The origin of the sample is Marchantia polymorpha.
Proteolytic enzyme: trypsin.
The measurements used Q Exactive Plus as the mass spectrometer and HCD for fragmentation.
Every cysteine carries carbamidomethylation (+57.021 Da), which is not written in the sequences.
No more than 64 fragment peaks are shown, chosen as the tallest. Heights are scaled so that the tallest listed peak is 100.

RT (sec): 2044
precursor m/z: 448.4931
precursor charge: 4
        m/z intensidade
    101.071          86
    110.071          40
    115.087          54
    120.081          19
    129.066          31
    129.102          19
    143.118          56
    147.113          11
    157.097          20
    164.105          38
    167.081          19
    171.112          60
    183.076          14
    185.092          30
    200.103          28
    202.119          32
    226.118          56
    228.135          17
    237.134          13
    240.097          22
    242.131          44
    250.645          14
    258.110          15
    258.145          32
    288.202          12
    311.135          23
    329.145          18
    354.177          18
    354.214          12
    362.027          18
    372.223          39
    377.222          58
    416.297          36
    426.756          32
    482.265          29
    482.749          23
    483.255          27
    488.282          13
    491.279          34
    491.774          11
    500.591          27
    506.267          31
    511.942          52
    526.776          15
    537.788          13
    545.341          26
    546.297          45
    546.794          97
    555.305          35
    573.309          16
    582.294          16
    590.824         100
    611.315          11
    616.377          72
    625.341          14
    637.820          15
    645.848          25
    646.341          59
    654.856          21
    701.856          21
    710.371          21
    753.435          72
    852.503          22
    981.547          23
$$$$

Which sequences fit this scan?
VASPQQAQEVHAEIRK (99%)

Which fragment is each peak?
101.07: Q immonium
110.07: H immonium
129.10: y1-H2O
143.12: a2
147.11: y1
157.10: int(SP-CO)
167.08: int(SP-H2O)
171.11: b2
185.09: int(SP)
200.10: int(QA)
226.12: int(PQ)
237.13: int(VH)
240.10: int(QE-H2O)
258.11: int(QE)
258.15: b3
311.14: int(AQE-H2O)
329.15: int(AQE)
354.18: int(PQQ)
377.22: y6++
416.30: y3
426.76: y7++
483.26: b5
491.28: y8++
511.94: y13+++
545.34: y4
546.30: y9-H2O++
546.79: y9-NH3++
555.31: y9++
590.82: y10++
611.32: b6
616.38: y5
645.85: y11-H2O++
646.34: y11-NH3++
654.86: y11++
710.37: y12-NH3++
753.44: y6
852.50: y7
981.55: y8

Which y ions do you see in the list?
y1, y3, y4, y5, y6, y7, y8, y9, y10, y11 and y13.

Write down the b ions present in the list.
b2, b3, b5 and b6.